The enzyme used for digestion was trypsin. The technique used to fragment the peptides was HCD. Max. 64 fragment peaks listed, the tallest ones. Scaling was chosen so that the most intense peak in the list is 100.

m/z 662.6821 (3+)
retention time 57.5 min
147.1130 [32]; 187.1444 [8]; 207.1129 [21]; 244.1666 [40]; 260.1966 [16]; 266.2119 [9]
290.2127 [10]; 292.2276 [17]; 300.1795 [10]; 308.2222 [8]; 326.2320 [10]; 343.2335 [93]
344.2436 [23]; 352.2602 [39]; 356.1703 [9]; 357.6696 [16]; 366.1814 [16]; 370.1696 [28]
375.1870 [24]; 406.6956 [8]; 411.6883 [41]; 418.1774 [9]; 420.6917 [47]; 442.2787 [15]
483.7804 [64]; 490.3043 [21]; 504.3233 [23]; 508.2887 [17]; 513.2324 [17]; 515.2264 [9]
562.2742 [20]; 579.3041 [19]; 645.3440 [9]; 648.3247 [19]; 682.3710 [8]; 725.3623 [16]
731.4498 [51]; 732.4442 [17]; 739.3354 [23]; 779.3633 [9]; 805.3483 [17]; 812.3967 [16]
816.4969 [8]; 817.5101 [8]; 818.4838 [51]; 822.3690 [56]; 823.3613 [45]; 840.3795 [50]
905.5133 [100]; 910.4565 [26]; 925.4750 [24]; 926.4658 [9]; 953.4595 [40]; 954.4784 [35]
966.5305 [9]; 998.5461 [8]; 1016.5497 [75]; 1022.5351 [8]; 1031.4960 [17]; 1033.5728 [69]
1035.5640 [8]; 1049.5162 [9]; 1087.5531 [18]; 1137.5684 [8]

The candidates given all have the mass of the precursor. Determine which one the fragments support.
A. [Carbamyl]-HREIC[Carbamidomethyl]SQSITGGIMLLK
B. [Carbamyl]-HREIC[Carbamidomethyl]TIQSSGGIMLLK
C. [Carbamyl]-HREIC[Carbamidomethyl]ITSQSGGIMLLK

Best fit: B

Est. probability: 99%
Fragment annotation: y1+ +K (147.1130); y2+ +L (260.1966); y3++ +L (187.1444); y4+ +M (504.3233); y7+ +GGI (731.4498); y8+ +S (818.4838); y9+ +S (905.5133); y10+ +Q (1033.5728); b4+ (579.3041); b5+ +C[Carbamidomethyl] (739.3354); b5++ (370.1696); b6+ +T (840.3795); b6++ (420.6917); b7+ +I (953.4595); y10-NH3+ (1016.5497); y10-H2O++ (508.2887); b4-NH3+ (562.2742); b6-H2O+ (822.3690); b6-NH3+ (823.3613); b6-H2O++ (411.6883); a7+ (925.4750)